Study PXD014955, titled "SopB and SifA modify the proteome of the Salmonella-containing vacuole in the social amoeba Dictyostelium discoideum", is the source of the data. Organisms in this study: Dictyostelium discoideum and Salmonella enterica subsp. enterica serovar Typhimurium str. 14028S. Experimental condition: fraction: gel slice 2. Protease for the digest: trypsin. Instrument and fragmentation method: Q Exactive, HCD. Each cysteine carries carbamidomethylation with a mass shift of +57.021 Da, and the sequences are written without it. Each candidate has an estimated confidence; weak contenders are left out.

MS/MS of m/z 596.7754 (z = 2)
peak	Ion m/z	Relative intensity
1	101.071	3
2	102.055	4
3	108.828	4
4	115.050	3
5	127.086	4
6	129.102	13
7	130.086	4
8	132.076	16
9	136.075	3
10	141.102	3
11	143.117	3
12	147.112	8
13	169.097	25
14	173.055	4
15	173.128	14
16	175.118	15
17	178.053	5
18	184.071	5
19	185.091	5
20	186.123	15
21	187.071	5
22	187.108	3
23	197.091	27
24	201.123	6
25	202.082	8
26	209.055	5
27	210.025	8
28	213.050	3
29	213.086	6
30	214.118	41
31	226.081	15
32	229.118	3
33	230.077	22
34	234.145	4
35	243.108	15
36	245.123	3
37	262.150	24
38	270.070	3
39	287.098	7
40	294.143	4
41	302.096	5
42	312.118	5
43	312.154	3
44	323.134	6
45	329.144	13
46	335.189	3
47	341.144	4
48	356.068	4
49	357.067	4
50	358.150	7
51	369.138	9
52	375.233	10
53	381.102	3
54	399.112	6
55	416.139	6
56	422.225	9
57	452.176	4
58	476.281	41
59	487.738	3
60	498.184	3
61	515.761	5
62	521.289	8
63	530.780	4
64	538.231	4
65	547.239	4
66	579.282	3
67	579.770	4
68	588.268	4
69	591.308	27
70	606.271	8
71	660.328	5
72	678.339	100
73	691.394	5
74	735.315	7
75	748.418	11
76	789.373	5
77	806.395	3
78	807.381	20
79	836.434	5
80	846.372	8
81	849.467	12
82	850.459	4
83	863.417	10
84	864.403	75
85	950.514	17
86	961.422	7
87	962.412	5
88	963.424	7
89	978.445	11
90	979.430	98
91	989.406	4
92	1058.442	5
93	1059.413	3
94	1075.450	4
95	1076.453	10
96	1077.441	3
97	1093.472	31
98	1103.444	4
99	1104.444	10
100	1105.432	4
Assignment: VNDGQ(deam)SDTISR [0.98]
Modifications: deamidation on Q5
Calculated mass: 1191.5368 Da
Mass error: -0.4 ppm
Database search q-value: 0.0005
Taxon: Dictyostelium discoideum
Neutral mass: 1191.536 Da
Marked peaks:
173.06	int DG
173.13	int IS-CO
175.12	y1
186.12	a2
187.07	int GQ(deam)
197.09	b2-NH3
201.12	int IS
202.08	int ND-CO
214.12	b2
230.08	int ND
245.12	y2-NH3
262.15	y2
287.10	int NDG
302.10	int DGQ(deam)
312.12	b3-NH3
329.14	b3
369.14	b4-NH3
375.23	y3
416.14	int NDGQ(deam)
476.28	y4
498.18	b5-NH3
538.23	y10-H2O++
547.24	y10++
591.31	y5
660.33	y6-H2O
678.34	y6
789.37	y7-H2O
807.38	y7
864.40	y8
961.42	y9-H2O
962.41	y9-NH3
979.43	y9
1076.45	y10-NH3
1093.47	y10